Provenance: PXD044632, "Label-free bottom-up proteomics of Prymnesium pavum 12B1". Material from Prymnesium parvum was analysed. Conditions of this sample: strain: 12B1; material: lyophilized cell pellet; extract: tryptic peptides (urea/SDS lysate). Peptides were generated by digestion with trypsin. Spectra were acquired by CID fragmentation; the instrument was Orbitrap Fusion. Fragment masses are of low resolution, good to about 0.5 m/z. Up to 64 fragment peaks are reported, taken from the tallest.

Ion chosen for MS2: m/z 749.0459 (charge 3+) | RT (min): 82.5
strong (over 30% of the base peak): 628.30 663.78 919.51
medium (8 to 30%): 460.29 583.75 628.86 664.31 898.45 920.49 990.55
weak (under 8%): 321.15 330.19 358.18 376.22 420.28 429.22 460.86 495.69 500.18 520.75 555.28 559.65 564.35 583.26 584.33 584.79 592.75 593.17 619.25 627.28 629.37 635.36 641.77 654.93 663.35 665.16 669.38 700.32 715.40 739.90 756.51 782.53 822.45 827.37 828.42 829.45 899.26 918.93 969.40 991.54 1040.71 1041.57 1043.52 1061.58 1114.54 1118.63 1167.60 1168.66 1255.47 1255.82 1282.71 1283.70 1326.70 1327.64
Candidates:
#1 IVAEDVEAAAASGAAPAPAYVSSK - 99%
Mass error: -5.1 ppm; Share of listed intensity explained: 70%; From protein: Dihydrolipoamide acetyltransferase component of pyruvate dehydrogenase complex (AB1Y20_011740, A0AB34II98); Observed mass: 2244.116 Da; Stretches of unproven order: I1-V6, E7-A9, A11-S12, P16-A17, P18-K24
Matched peaks:
- 376.22: y7(2+)
- 919.51: y9
- 460.29: y9(2+)
- 990.55: y10
- 1061.58: y11
- 1118.63: y12
- 627.28: b6
- 898.45: b9
- 969.40: b10
- 564.35: b12(2+)
- 592.75: b13(2+)
- 628.30: b14(2+)
- 1326.70: b15
- 663.78: b15(2+)
- 583.75: b13-H2O(2+)
- 899.26: b9 iso1
- 920.49: y9 iso1
- 991.54: y10 iso1
- 1327.64: b15 iso1